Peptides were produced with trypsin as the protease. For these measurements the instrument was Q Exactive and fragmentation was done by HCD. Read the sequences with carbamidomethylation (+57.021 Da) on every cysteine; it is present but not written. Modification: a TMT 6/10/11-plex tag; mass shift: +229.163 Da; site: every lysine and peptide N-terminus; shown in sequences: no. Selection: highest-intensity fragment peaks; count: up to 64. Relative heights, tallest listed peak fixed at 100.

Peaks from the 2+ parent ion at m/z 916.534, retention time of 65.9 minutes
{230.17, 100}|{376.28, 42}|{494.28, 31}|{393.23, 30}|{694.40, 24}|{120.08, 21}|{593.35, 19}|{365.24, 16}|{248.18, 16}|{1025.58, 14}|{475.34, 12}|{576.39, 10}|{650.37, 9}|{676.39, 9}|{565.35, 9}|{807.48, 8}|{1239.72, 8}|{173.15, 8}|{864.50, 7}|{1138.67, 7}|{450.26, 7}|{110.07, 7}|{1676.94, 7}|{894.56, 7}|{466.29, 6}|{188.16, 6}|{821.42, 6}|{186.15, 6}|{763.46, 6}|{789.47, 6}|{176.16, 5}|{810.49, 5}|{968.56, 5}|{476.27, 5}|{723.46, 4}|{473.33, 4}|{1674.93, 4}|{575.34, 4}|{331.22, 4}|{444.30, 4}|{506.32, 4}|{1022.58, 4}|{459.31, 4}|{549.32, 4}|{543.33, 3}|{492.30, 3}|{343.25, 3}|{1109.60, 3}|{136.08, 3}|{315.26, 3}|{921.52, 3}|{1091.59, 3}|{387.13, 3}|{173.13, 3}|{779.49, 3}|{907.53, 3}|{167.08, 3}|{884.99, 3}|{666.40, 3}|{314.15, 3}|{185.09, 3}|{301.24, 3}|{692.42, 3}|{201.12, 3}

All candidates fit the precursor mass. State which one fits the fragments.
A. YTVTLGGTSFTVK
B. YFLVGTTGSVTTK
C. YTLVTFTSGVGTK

Choice A (YTVTLGGTSFTVK). b and y ions matched in the spectrum: 18 for A, 2 for B and 5 for C.

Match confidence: almost certain
Annotated peaks:
230.17: cleaved tag
376.28: y(1)
494.28: b(2)
393.23: b(1)
694.40: b(4)
120.08: imm(F)
593.35: b(3)
365.24: a(1)
1025.58: y(8)
475.34: y(2)
576.39: y(3)
676.39: b(4)-H2O
565.35: a(3)
807.48: b(5)
1239.72: y(10)
864.50: b(6)
1138.67: y(9)
466.29: a(2)
789.47: b(5)-H2O
810.49: y(5)
968.56: y(7)
476.27: b(2)-H2O
723.46: y(4)
575.34: b(3)-H2O
1022.58: b(8)
1109.60: b(9)
136.08: imm(Y)
921.52: b(7)
1091.59: b(9)-H2O
173.13: TV-CO internal
779.49: a(5)
907.53: precursor-H2O++
666.40: a(4)
201.12: TV internal